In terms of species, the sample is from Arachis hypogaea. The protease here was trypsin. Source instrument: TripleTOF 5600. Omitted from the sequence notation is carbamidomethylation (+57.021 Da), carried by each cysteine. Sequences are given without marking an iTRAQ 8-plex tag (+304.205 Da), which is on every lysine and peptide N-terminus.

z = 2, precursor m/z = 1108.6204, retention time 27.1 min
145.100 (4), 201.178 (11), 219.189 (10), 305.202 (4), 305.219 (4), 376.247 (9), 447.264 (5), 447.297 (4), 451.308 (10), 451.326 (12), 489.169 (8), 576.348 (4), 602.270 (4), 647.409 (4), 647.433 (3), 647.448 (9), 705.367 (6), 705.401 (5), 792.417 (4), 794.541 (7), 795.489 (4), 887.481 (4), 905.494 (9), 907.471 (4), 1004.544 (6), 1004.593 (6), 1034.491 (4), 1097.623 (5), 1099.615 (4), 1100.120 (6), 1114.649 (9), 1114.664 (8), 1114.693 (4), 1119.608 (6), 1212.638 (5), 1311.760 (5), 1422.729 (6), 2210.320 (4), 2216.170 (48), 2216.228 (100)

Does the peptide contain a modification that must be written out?
No modifications to list.

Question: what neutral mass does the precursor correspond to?
2215.226 Da, i.e. (m/z − 1.00728) × 2.

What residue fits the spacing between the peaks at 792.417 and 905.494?
The distance between the peaks is 113.077, which fits the residue mass of leucine or isoleucine (L/I), 113.084.

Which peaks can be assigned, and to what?
376.25 b1
451.33 y1
647.43 y3
705.37 b4
792.42 b5
887.48 b6-H2O
905.49 b6
1004.54 b7
1097.62 y7
1099.62 prec-H2O^2
1100.12 prec-H2O^2+i
1212.64 y8

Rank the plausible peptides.
- AAEESIVDSTDFPVK: almost certain

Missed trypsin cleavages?
There are none.